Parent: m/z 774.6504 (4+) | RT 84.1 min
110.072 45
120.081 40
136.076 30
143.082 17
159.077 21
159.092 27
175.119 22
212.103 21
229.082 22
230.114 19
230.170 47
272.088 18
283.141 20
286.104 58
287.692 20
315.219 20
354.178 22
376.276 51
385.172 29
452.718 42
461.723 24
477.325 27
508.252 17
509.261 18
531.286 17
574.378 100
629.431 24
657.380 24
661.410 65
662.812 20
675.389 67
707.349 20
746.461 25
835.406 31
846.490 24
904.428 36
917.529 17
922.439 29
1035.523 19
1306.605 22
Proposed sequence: PPNAQAGAQSISDSLIAAASAAADAGQSPTK[TMT6plex]
Confidence: 0.90
Modified residues: a TMT 6/10/11-plex tag on K31
Monoisotopic mass: 3094.5734 Da
Matched intensity: 48%
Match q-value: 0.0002
Order not fixed by the main ion series: P1-Q5, A6-A8, S12-D24, G26-Q27
Fragment ions: 376.276 (y_1); 477.325 (y_2); 574.378 (y_3); 287.692 (y_3^2); 661.410 (y_4); 846.490 (y_6); 917.529 (y_7); 508.252 (b_5); 707.349 (b_8); 835.406 (b_9); 922.439 (b_10); 1035.523 (b_11); 904.428 (b_10-H2O); 1306.605 (b_14-H2O); 212.103 (internal AAS-H2O); 230.114 (internal AAS); 283.141 (internal PNA); 230.170 (tag ion)

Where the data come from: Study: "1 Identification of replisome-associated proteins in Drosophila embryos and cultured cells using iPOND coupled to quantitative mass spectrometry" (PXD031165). Source species: Drosophila melanogaster. Experimental condition: extract: iPOND streptavidin pull-down of EdU-labelled nascent chromatin; multiplexed conditions: EdU pulse and thymidine chase replicates. Enzymatic digestion was performed using trypsin. The spectra were recorded with HCD fragmentation.